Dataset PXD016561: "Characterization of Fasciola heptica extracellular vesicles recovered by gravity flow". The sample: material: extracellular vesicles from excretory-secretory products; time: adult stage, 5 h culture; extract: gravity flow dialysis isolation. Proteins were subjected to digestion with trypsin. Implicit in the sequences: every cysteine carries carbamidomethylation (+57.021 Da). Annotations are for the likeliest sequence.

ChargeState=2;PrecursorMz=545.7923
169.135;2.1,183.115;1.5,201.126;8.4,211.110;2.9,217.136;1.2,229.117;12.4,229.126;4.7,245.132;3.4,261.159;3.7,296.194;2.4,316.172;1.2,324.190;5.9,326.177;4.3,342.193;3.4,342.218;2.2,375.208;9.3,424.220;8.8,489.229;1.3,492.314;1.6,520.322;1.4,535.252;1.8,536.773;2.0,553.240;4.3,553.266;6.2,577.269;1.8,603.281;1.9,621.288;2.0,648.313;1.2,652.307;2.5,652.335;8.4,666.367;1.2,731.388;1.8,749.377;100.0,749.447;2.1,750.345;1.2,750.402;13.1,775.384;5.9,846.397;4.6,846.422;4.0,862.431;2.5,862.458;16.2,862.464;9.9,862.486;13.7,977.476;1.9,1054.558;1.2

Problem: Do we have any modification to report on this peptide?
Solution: The answer is no.

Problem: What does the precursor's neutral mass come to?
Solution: (m/z − 1.00728) × 2 = 1089.570 Da.

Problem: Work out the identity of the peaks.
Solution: y_3 +GGK at 261.159, y_4 +Y at 424.220, y_5 +E at 553.266, y_6 +V at 652.335, y_7 +P at 749.377, y_8 +L at 862.464, b_2 +EV at 229.117, y_5-H2O at 535.252, b_2-H2O at 211.110, b_3-H2O at 324.190, b_5-H2O at 520.322, a_2 at 201.126, PVEYGG internal at 603.281

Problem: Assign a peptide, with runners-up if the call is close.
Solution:
- EVLPVEYGGK | 0.99

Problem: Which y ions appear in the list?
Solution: y3, y4, y5, y6, y7 and y8.

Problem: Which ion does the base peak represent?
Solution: The signal at m/z 749.377 corresponds to y_7, namely the last 7 residues (PVEYGGK), charge 1+.

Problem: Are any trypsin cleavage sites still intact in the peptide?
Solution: There are none.